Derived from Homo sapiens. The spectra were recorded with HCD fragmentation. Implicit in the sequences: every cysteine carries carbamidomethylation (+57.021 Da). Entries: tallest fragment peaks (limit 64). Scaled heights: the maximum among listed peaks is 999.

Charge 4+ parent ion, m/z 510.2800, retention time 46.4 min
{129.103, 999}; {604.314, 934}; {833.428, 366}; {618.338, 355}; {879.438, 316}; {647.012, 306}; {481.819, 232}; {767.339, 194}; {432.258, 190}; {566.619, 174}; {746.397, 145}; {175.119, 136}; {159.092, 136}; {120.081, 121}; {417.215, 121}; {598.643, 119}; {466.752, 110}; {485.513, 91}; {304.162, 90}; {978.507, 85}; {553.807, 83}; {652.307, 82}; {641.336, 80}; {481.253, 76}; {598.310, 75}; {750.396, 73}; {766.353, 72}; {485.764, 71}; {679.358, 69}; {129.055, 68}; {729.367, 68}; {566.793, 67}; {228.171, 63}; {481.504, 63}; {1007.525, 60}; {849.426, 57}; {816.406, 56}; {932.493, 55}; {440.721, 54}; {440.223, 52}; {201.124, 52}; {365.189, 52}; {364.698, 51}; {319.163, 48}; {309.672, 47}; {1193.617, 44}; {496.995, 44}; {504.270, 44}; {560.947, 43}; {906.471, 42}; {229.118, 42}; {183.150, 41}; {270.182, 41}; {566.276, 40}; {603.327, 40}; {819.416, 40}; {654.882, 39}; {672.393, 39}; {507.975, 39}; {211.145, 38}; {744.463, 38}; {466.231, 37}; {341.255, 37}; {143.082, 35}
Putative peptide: VKLFRFDAEVSQWKER
Confidence: very strong, 99%
Could also be: n/a
Modifications: none
Mass error: +5.5 ppm
Matched intensity: 55%
Precursor neutral mass: 2037.091 Da
Residues whose order the peaks leave open: F4-D7, A8-E9
Peak annotations: 120.081 = immonium F; 159.092 = immonium W; 175.119 = y_1; 201.124 = internal-EV-28; 211.145 = b_2-17; 228.171 = b_2; 229.118 = internal-EV; 304.162 = y_2; 309.672 = y_4(2+); 341.255 = b_3; 364.698 = y_5-18(2+); 365.189 = y_5-17(2+); 417.215 = y_6(2+); 432.258 = y_3; 466.752 = y_7(2+); 485.513 = y_15(4+); 485.764 = y_15(4+) 13C; 553.807 = b_9(2+); 566.276 = internal-FRFD; 566.619 = y_13(3+); 566.793 = y_9(2+); 604.314 = y_14(3+); 618.338 = y_4; 647.012 = y_15(3+); 729.367 = y_5-17; 746.397 = y_5; 816.406 = y_6-17; 833.428 = y_6; 849.426 = y_13(2+); 932.493 = y_7